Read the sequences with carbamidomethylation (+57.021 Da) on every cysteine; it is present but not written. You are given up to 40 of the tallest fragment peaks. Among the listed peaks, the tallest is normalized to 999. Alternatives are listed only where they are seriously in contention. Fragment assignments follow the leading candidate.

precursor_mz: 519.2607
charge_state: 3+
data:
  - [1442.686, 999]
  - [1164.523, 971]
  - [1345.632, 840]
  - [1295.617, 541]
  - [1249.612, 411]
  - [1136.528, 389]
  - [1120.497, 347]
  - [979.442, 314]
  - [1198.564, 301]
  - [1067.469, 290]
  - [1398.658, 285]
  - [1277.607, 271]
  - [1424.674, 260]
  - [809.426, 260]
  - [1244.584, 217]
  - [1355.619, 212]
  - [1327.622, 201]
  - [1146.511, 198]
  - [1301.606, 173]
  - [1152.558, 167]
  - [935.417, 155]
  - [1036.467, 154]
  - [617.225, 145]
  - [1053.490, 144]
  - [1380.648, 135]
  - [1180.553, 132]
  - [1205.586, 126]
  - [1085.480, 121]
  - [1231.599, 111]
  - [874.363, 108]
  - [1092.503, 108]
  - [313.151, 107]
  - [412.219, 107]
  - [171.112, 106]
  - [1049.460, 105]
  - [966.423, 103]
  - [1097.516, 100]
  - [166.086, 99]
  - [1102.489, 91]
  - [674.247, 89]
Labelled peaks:
166.09  y1
313.15  internal PTN
412.22  internal PTNV
617.23  y5
1244.58  y11
1249.61  a12
1277.61  b12
1327.62  y12-H2O
1345.63  y12
1424.67  y13-H2O
1442.69  y13
Proposed sequence: IPTNVISITDGQIF plus a calcium ion in place of two protons (+37.947 Da), site not determined, probability 0.90
Neutral mass: 1554.760 Da

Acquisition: Sample organism: Caenorhabditis elegans. Sample details: strain: syp-4::ha(ie29); gfp::cosa-1(meIs8); genotype: HA-tagged SYP-4, GFP-tagged COSA-1; material: meiotic nuclei from germline; time: young adult (48 hours after L1); medium: peptone-enriched nematode growth medium with E. coli OP50; treatment: bait: anti-HA antibody (SYP-4::HA); extract: anti-HA immunoprecipitation, in-gel digestion. Proteolytic enzyme: chymotrypsin.